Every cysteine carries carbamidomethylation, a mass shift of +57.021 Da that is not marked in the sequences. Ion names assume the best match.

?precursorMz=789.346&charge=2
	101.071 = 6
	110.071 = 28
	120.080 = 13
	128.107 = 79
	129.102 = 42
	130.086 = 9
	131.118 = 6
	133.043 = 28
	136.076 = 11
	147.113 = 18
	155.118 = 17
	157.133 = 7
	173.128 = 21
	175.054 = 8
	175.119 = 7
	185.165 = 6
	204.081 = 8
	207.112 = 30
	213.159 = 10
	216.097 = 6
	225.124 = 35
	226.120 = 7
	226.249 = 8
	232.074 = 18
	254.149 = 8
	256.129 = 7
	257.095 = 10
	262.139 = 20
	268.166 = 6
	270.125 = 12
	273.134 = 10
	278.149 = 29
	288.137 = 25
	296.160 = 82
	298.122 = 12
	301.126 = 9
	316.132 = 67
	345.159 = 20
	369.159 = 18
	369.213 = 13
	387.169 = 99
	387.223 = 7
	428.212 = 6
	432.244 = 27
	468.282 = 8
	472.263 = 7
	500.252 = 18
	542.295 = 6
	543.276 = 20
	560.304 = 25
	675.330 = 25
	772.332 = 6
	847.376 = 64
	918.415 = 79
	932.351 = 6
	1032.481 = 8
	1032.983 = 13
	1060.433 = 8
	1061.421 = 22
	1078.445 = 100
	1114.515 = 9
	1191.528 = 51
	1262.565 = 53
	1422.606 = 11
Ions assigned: 101.07: imm Q; 128.11: a(1); 129.10: y(1)-H2O; 130.09: y(1)-NH3; 133.04: imm C(cam); 147.11: y(1); 204.08: CA-CO internal; 232.07: CA internal; 262.14: y(2); 288.14: a(2); 298.12: b(2)-H2O; 316.13: b(2); 345.16: CAL internal; 369.16: b(3)-H2O; 387.17: b(3); 432.24: y(4); 500.25: b(4); 542.30: y(5)-H2O; 543.28: y(5)-NH3; 560.30: y(5); 675.33: y(6); 847.38: y(8); 918.42: y(9); 1060.43: y(10)-H2O; 1061.42: y(10)-NH3; 1078.45: y(10); 1191.53: y(11); 1262.57: y(12); 1422.61: y(13)
Best candidate: [+42.0106]-LCALCAGDDQGLDK
Conf.: 80%
Other possibilities: other - 20%

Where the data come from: Cleavage enzyme: trypsin. Spectrometer: Orbitrap Exploris 480.